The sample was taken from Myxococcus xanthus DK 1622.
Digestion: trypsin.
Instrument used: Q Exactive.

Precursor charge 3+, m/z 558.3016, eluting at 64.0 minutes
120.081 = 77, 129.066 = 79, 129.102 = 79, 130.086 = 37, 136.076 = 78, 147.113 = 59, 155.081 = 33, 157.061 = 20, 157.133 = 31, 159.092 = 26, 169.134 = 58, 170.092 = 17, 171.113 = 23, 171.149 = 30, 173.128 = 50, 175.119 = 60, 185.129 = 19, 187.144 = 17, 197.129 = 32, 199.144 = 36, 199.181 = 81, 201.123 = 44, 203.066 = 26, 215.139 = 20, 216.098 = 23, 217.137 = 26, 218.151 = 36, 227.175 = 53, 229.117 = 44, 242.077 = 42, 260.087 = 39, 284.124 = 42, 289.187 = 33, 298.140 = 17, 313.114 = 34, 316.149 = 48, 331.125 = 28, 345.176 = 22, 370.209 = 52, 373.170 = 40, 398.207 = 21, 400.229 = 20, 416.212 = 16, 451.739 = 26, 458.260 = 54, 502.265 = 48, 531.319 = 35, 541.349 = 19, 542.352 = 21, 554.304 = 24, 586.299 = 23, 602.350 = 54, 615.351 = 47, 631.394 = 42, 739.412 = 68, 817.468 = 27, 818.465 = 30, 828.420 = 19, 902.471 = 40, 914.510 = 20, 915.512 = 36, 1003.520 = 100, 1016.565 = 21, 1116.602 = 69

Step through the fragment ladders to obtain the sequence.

At charge 3+, a precursor m/z of 558.3016 gives a neutral mass of 1671.883 Da.

y series | from C-terminus | start H2O + H+ (19.018):
y1 147.113: +128.095 = K
y2 218.151: +71.038 = A
y3 289.187: +71.036 = A
y5 531.319: +242.132 = tentatively E + L/I, or K + N, order unknown
y6 602.350: +71.031 = A
y7 739.412: +137.062 = H
y8 902.471: +163.059 = Y
y9 1003.520: +101.049 = T
y10 1116.602: +113.082 = L/I
Interval from the last y ion to the full peptide (MH+): 556.29 = a gap that this step does not resolve

Series: b; read from: N-terminus; start: a proton (1.007):
b 129.066: +128.059 = tentatively Q, or A + G, order unknown
b 216.098: +87.032 = S
b 331.125: +115.027 = D

Between the cleavages of b 331.125 and y 1116.602, by the precursor mass: 226.17 = tentatively L/I + L/I

Result: [128.059 Da]SD[226.17 Da]LTYHA[242.132 Da]AAK, incomplete where a mass is shown. Mass does not tell L from I, so L stands for either.

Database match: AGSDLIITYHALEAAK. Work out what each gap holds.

AG accounts for the 128.059 gap (calc. 128.059).
LI accounts for the 226.17 gap (calc. 226.168).
LE accounts for the 242.132 gap (calc. 242.127).
Its calculated mass is 1671.883 Da, and the precursor gives 1671.883.

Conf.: 0.99
Labelled peaks:
  129.066 b2
  129.102 y1-H2O
  130.086 y1-NH3
  136.076 imm Y
  147.113 y1
  201.123 y2-NH3
  216.098 b3
  218.151 y2
  242.077 int. GSD-H2O
  260.087 int. GSD
  289.187 y3
  298.140 int. SDL-H2O
  313.114 b4-H2O
  316.149 int. SDL
  331.125 b4
  370.209 y7^2
  373.170 int. GSDL
  451.739 y8^2
  502.265 y9^2
  531.319 y5
  602.350 y6
  615.351 y11^2
  739.412 y7
  902.471 y8
  1003.520 y9
  1116.602 y10